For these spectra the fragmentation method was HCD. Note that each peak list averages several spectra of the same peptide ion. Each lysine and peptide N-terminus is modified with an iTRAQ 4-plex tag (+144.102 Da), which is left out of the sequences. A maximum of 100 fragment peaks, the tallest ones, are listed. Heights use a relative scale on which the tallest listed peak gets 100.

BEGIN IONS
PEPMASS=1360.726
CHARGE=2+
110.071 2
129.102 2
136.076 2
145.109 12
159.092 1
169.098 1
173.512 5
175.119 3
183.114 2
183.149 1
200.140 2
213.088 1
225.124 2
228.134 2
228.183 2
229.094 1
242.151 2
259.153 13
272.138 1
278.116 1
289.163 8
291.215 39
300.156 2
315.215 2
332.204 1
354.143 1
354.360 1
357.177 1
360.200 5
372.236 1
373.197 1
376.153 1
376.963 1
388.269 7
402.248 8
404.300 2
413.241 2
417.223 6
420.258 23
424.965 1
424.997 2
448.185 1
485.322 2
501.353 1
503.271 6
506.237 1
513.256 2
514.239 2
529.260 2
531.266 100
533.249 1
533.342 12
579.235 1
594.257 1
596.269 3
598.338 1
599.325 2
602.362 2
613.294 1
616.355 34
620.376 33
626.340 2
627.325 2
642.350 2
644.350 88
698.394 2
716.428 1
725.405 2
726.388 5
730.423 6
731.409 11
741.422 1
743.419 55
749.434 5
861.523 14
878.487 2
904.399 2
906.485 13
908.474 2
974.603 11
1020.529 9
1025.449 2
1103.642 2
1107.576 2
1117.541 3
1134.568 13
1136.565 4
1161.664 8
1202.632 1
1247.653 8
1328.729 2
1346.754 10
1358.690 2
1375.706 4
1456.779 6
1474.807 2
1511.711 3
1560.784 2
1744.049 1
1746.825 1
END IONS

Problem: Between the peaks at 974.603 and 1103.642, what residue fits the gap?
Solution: Here the gap is 129.039, a match for glutamate (E) with its residue mass of 129.043.

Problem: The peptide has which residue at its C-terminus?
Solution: That is lysine (K).

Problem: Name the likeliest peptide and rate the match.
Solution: NTGNIVYNNIQGQGELLQSIEK
Assignment confidence: 0.99

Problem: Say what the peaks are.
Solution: {"291.215": "y1", "420.258": "y2", "533.342": "y3", "620.376": "y4", "861.523": "y6", "974.603": "y7", "1103.642": "y8", "259.153": "b1", "360.200": "b2", "417.223": "b3", "531.266": "b4", "644.350": "b5", "743.419": "b6", "906.485": "b7", "1020.529": "b8", "1134.568": "b9", "1247.653": "b10", "1375.706": "b11", "1560.784": "b13", "402.248": "y2-18", "602.362": "y4-18", "730.423": "y5-18", "731.409": "y5-17", "1328.729": "y11-17", "1456.779": "y12-17", "513.256": "b4-18", "514.239": "b4-17", "626.340": "b5-18", "627.325": "b5-17", "725.405": "b6-18", "726.388": "b6-17", "1117.541": "b9-17", "1358.690": "b11-17", "332.204": "a2", "503.271": "a4", "616.355": "a5", "878.487": "a7", "200.140": "int(NI-28)", "228.134": "int(NI)", "229.094": "int(NN)", "242.151": "int(IQ)", "278.116": "int(YN)", "300.156": "int(GEL)", "413.241": "int(GELL)", "136.076": "immonium Y", "145.109": "tag ion"}

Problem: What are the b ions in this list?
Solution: b1, b2, b3, b4, b5, b6, b7, b8, b9, b10, b11 and b13.

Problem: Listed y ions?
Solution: y1, y2, y3, y4, y6, y7 and y8.

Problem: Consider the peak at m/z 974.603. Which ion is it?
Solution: That's y7 at m/z 974.603, in other words the last 7 residues (LLQSIEK), charge 1+.